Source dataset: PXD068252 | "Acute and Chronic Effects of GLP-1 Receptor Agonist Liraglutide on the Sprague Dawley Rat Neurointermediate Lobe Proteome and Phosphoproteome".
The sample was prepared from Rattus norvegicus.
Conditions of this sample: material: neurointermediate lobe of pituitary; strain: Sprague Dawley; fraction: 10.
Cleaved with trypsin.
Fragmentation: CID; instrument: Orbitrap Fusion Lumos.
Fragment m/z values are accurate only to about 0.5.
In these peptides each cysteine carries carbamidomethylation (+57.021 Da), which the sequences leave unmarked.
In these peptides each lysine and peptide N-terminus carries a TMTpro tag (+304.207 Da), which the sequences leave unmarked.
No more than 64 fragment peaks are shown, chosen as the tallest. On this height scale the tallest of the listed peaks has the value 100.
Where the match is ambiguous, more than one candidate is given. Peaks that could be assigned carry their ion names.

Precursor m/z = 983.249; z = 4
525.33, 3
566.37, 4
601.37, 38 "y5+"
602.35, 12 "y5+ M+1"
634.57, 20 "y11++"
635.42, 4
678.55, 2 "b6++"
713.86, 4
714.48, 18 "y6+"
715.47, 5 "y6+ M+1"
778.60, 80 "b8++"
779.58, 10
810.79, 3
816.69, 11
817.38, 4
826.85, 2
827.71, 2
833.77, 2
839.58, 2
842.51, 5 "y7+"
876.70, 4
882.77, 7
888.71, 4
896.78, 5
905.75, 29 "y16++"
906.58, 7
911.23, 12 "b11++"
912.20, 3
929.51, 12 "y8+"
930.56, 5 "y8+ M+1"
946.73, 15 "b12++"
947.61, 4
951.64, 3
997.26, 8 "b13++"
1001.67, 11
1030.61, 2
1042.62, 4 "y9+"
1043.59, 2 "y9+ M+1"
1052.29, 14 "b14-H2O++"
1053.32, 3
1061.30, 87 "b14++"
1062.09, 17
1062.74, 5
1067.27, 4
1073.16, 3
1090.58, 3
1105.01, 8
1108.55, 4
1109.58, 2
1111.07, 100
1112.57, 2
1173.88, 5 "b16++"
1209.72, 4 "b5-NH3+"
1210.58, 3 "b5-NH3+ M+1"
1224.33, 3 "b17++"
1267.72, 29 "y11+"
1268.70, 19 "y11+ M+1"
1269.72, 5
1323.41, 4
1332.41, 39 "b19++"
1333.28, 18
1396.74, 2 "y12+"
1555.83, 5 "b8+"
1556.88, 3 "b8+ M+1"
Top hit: KCEAEEAEPPAATQPQTSEPQLSQLPEAER - 99%
PTMs: only the fixed ones; Theoretical neutral mass: 3928.9610 Da; Backbone bonds with an ion: 15 of 29; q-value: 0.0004; Organism: Rattus norvegicus; Measured neutral mass: 3928.967 Da; Order taken from the database: K1-E6, A7-E8, P9-A11, P15-Q16, P20-Q21, P26-R30